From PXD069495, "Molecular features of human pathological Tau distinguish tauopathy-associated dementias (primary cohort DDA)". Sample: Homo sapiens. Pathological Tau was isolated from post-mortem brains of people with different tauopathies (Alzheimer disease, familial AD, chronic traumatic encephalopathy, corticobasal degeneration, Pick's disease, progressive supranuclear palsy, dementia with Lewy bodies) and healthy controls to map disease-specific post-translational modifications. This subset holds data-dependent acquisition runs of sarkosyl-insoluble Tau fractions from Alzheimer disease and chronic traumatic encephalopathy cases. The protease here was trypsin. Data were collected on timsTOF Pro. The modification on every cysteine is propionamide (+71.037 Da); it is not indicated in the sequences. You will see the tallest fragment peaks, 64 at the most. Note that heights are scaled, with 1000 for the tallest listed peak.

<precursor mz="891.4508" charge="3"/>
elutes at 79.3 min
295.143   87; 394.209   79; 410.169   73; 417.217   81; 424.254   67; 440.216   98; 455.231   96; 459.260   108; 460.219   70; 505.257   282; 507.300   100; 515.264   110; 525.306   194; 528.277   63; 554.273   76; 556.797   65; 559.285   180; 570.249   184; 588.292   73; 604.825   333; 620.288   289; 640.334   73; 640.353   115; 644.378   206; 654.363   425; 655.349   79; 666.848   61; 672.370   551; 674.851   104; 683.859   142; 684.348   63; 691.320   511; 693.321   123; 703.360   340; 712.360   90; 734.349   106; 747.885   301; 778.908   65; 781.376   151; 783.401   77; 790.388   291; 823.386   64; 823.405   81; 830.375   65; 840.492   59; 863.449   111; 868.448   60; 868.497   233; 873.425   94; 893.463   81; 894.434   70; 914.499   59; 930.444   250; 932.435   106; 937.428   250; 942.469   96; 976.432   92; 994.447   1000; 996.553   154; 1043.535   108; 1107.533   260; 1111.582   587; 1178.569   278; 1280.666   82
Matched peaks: 505.257 is y4, 620.288 is y5, 691.320 is y6, 790.388 is y7, 937.428 is y8, 994.447 is y9, 1107.533 is y10, 554.273 is y10^2, 1178.569 is y11, 781.376 is y16^2, 424.254 is b5, 525.306 is b6, 672.370 is b7, 868.497 is b9, 996.553 is b10, 1111.582 is b11, 873.425 is y8-64, 930.444 is y9-64, 976.432 is y9-18, 1043.535 is y10-64, 830.375 is y17-17^2, 507.300 is b6-18, 654.363 is b7-18, 644.378 is a7, 417.217 is int(ATFP), 440.216 is int(PVQD)
Plausible peptides:
1. LPAAATFPVQDPASGAALGM(ox)VADCGVR | highly likely, 95%
Mods: oxidation on M20; Molecular formula: C115H186N32O37S2; Mass error: +7.8 ppm; Taxon: Homo sapiens; Neutral mass: 2671.331 Da; Termini: one end was not made by the enzyme; Stretches of unproven order: L1-A5, P8-V9, P12-A16, C24-R27